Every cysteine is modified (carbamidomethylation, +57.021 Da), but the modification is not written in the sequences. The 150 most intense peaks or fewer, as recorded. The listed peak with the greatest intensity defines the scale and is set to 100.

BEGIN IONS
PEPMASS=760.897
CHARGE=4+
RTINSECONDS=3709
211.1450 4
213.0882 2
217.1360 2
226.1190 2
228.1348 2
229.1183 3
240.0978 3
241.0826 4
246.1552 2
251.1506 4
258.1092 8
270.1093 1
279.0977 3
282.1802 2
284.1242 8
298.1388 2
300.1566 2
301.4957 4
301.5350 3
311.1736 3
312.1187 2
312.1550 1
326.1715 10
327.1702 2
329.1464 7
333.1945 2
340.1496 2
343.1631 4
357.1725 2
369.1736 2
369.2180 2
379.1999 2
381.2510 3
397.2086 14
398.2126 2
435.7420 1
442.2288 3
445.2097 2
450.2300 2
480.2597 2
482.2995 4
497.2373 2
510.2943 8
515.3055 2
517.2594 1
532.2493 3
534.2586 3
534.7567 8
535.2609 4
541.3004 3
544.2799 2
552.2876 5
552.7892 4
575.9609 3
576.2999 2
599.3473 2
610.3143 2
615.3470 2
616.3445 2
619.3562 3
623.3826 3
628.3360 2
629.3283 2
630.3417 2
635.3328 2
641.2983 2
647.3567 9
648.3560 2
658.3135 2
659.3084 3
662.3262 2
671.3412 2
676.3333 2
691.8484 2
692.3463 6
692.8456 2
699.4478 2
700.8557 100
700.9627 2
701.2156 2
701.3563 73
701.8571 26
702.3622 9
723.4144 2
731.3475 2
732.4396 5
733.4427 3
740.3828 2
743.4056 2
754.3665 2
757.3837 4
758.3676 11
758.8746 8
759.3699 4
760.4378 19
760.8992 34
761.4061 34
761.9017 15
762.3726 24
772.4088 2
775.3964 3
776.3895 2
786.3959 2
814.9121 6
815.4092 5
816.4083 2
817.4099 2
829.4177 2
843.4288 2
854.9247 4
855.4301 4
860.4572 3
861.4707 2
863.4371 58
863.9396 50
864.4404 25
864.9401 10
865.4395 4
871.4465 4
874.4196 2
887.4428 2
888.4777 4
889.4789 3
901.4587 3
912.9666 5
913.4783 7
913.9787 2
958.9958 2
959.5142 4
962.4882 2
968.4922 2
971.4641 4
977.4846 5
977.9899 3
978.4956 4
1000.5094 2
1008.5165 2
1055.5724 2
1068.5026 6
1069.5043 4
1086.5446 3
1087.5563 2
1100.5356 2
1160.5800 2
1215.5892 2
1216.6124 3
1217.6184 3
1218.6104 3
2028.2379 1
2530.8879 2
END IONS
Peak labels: 515.3055 = y4; 552.2876 = y10²⁺; 700.8557 = y13²⁺; 758.3676 = y14²⁺; 814.9121 = y15²⁺; 863.4371 = y16²⁺; 575.9609 = y16³⁺; 912.9666 = y17²⁺; 977.4846 = y18²⁺; 541.3004 = b5; 775.3964 = b7; 888.4777 = b8; 959.5142 = b9; 1216.6124 = b11; 887.4428 = y8-NH3; 1086.5446 = y10-NH3; 1215.5892 = y11-NH3; 691.8484 = y13-H2O²⁺; 692.3463 = y13-NH3²⁺; 854.9247 = y16-NH3²⁺; 968.4922 = y18-H2O²⁺; 671.3412 = b6-NH3; 757.3837 = b7-H2O; 871.4465 = b8-NH3; 211.1450 = internal PL; 213.0882 = internal DP; 228.1348 = internal LN; 229.1183 = internal EV; 240.0978 = internal QE-H2O; 258.1092 = internal QE; 284.1242 = internal DPA; 298.1388 = internal PAE; 326.1715 = internal EVP; 329.1464 = internal AQE; 343.1631 = internal LND; 369.1736 = internal PAEA; 397.2086 = internal LDPA; 442.2288 = internal VLND; 497.2373 = internal PAEAQ; 398.2126 = internal LDPA isotope; 552.7892 = y10²⁺ isotope; 576.2999 = y16³⁺ isotope; 692.8456 = y13-NH3²⁺ isotope; 701.3563 = y13²⁺ isotope; 701.8571 = y13²⁺ 2nd isotope; 702.3622 = y13²⁺ 3rd isotope; 758.8746 = y14²⁺ isotope; 759.3699 = y14²⁺ 2nd isotope; 815.4092 = y15²⁺ isotope; 855.4301 = y16-NH3²⁺ isotope; 863.9396 = y16²⁺ isotope; 864.4404 = y16²⁺ 2nd isotope; 864.9401 = y16²⁺ 3rd isotope; 889.4789 = b8 isotope; 977.9899 = y18²⁺ isotope; 978.4956 = y18²⁺ 2nd isotope; 1087.5563 = y10-NH3 isotope; 1217.6184 = b11 isotope
Peptide call: VVLNDFSLAQEVPLDPAEAQAGFNPSRR
Probability correct: 90%
Elemental formula: C134H210N38O43 | Explained intensity: 61% | Bond coverage: 12 of 27 | Observed mass: 3039.559 Da

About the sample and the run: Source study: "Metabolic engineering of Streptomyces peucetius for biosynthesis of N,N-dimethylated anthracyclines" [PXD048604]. Biological source: Streptomyces peucetius subsp. caesius. The enzyme used for digestion was trypsin. How were the spectra acquired? On Q Exactive HF, using HCD.